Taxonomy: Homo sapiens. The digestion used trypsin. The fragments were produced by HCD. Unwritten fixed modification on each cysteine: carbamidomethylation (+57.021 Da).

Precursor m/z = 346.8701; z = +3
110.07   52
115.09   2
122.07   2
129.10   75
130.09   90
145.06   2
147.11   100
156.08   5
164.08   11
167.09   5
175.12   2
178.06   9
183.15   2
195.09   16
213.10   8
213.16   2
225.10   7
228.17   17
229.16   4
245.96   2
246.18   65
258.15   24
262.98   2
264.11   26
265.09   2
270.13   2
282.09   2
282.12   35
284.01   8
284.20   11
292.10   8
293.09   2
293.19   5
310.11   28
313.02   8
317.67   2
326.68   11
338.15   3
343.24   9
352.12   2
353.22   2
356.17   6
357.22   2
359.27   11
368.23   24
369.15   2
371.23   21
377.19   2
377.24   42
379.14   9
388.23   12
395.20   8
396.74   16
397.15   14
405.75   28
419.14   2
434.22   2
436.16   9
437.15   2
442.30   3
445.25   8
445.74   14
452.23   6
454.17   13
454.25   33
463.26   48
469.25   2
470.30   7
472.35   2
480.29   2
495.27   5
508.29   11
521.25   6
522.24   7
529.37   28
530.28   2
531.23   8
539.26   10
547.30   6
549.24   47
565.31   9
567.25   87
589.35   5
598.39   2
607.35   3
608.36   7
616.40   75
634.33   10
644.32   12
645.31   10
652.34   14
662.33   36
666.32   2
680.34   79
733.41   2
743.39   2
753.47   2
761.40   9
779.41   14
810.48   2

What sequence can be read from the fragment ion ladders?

At charge 3+, a precursor m/z of 346.8701 gives a neutral mass of 1037.588 Da.

y series, reading in from the C-terminus, initial value water plus a proton (19.018):
y1 147.11: +128.09 = K
y2 246.18: +99.07 = V
y3 359.27: +113.09 = L/I
y4 472.35: +113.08 = L/I
y5 529.37: +57.02 = G
y6 616.40: +87.03 = S
y7 753.47: +137.07 = H
y8 810.48: +57.01 = G
Gap between the last y ion and the whole peptide (MH+): 228.12 = a gap consistent with D + L/I, or E + V

b ladder as read from the N-terminus, with a proton (1.007) as the base:
b? 567.25: +566.24 = an open gap
b? 680.34: +113.09 = L/I
Going from the last b ion to the whole peptide (MH+ minus water): 340.25 = an open gap

So far the sequence reads <228.12>GHSGLLVK, with masses in place of the unread parts. Mass does not tell L from I, so L stands for either.

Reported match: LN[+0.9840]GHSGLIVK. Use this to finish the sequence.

Gap 228.12 -> LN[+0.9840] (228.111)
Peptide mass: 1037.587 Da (calculated).

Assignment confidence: almost certain, 99%
Annotation:
immonium H: 110.07
y1-H2O: 129.10
y1-NH3: 130.09
internal-SG: 145.06
y1: 147.11
internal-GH-CO: 167.09
internal-GH: 195.09
internal-IV: 213.16
internal-HS: 225.10
y2-H2O: 228.17
y2-NH3: 229.16
y2: 246.18
a3: 258.15
internal-GHS-H2O: 264.11
internal-GHS: 282.12
internal-GLI: 284.20
internal-N[+0.9840]GH: 310.11
y3: 359.27
y7-H2O++: 368.23
internal-SGLI: 371.23
y7++: 377.24
internal-HSGL: 395.20
y8-H2O++: 396.74
internal-N[+0.9840]GHS: 397.15
y8++: 405.75
y9-H2O++: 454.25
y9++: 463.26
y4: 472.35
y5: 529.37
a6: 539.26
b6-H2O: 549.24
b6: 567.25
y6-H2O: 598.39
y6: 616.40
a7: 652.34
b7-H2O: 662.33
b7: 680.34
y7: 753.47
y8: 810.48